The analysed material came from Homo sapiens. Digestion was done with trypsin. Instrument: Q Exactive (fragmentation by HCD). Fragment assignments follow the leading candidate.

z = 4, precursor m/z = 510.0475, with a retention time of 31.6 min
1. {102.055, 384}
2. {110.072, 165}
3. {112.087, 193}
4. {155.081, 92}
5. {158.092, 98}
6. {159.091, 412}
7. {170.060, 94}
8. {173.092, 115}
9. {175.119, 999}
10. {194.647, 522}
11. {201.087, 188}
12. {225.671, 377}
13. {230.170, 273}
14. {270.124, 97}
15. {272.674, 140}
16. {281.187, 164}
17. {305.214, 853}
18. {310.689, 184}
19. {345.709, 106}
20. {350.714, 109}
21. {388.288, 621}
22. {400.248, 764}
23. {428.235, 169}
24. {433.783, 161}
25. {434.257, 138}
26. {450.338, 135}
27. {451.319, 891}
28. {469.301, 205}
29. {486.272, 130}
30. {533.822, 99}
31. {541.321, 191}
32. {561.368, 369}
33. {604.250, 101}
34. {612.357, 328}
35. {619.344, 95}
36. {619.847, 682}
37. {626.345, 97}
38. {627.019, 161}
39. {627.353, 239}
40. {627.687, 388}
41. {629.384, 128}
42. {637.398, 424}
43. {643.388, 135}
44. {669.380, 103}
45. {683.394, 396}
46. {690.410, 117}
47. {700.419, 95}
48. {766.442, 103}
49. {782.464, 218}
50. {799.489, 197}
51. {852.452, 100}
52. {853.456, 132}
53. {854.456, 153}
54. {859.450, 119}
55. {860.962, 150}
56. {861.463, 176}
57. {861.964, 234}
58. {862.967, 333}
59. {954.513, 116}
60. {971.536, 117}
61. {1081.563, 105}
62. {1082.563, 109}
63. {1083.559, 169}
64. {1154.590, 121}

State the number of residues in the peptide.
13 residues.

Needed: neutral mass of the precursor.
M = (m/z − 1.00728) × 4 = 2036.161 Da.

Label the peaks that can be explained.
y1 +R = 175.119; y5 = 629.384; y6 +A = 700.419; y6(2+) = 350.714; y7 +V = 799.489; y7(2+) = 400.248; y9 +GD = 971.536; y9(2+) = 486.272; b1 +(tmtpro)-E = 434.257; b2(2+) +K(tmtpro) = 433.783; b3(2+) +A = 469.301; b4(2+) +E = 533.822; b6(2+) +GD = 619.847; b7(2+) +V = 669.380; y1-NH3 = 158.092; y3-NH3 = 428.235; y4-NH3 = 541.321; y5-NH3 = 612.357; y6-NH3 = 683.394; y7-NH3 = 782.464; y9-NH3 = 954.513; y10-H2O = 1082.563; y10-NH3 = 1083.559; y11-NH3 = 1154.590; internal K(tmtpro)AEG = 690.410; imm E = 102.055; imm R-NH3 = 112.087; tag ion = 305.214

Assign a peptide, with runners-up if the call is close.
(tmtpro)-EK(tmtpro)AEGDVAALNRR
Confidence in the match: 99%
Other possibilities: none close

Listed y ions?
y1, y5, y6, y7 and y9.

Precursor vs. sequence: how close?
Error -0.7 ppm vs. calculated m/z 510.0479.

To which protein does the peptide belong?
Tropomyosin alpha-4 chain (TPM4, P67936), residues 43 to 55.